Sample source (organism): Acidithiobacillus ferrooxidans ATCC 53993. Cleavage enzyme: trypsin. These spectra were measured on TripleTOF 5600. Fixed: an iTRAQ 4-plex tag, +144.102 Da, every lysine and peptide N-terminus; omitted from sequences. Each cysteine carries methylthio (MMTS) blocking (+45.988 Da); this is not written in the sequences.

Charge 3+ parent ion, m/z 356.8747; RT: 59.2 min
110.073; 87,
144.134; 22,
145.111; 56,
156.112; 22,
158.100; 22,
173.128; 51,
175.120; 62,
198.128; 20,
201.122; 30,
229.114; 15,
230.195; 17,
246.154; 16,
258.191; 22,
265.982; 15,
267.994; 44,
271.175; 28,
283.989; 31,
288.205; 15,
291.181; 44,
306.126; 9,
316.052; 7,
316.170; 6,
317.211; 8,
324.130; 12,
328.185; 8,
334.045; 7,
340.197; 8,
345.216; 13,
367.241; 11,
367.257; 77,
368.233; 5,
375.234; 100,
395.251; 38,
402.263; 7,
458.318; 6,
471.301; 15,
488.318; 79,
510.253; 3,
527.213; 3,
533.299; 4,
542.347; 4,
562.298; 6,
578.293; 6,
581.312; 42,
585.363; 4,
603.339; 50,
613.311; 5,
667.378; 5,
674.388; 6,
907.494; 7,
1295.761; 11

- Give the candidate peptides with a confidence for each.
  IHADISLR
Confidence in the match: 0.99

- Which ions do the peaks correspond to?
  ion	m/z
y1	175.120
y2	288.205
y3	375.234
y4	488.318
y5	603.339
y6	674.388
b1	258.191
b2	395.251
b2^2	198.128
b4	581.312
y2-NH3	271.175
y4-NH3	471.301
a1	230.195
a2	367.257
internal IS-CO	173.128
internal IS	201.122
internal HAD	324.130
immonium H	110.073